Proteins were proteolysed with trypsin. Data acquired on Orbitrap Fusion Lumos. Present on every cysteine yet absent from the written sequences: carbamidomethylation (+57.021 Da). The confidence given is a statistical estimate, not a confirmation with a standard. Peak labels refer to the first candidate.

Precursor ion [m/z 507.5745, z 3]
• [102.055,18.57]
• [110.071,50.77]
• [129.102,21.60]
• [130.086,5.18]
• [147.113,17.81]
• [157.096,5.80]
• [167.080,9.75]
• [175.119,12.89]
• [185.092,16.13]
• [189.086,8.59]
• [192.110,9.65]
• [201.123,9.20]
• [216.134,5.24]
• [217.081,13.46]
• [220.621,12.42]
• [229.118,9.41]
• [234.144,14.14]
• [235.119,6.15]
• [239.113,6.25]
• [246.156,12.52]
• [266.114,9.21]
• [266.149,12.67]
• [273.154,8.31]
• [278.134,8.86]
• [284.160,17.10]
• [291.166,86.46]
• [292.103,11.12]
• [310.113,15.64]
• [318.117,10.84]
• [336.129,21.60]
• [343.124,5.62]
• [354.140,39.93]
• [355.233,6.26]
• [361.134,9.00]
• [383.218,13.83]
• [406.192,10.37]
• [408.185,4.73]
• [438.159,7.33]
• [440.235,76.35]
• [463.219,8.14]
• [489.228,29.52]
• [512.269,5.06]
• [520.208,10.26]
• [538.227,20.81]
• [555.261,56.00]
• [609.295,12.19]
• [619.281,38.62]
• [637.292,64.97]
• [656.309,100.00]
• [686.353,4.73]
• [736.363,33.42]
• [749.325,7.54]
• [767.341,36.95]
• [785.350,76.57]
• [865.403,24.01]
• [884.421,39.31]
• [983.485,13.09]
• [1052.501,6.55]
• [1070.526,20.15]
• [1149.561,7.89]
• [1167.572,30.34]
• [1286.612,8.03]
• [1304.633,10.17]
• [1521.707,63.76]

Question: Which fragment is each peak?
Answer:
y1 +R: 175.119
y2 +A: 246.156
y3 +H: 383.218
y3²⁺: 192.110
y4 +G: 440.235
y4²⁺: 220.621
y5 +D: 555.261
y5²⁺: 278.134
y6 +T: 656.309
y7 +E: 785.350
y8 +V: 884.421
y9 +V: 983.485
y10 +S: 1070.526
y11 +P: 1167.572
y12 +H: 1304.633
b2 +DT: 217.081
b3 +H: 354.140
b5 +PS: 538.227
b6 +V: 637.292
b7 +V: 736.363
b8 +E: 865.403
y7-H2O: 767.341
y10-H2O: 1052.501
y11-H2O: 1149.561
y12-H2O: 1286.612
b3-H2O: 336.129
b5-H2O: 520.208
b6-H2O: 619.281
a2: 189.086
a6: 609.295
PS-CO internal: 157.096
PS-H2O internal: 167.080
PS internal: 185.092
VE-CO internal: 201.123
VE internal: 229.118
HP internal: 235.119
TH internal: 239.113
PSV-H2O internal: 266.149
PSV internal: 284.160
DGH internal: 310.113
PSVVE internal: 512.269
E immonium: 102.055
H immonium: 110.071

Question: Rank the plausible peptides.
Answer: DTHPSVVETDGHAR (99%)

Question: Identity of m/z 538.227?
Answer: The peak at m/z 538.227 belongs to b5, i.e. the first 5 residues (DTHPS), charge 1+.

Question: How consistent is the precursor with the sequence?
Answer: Taking 507.5745 as the calculated m/z, the error equals +0.1 ppm.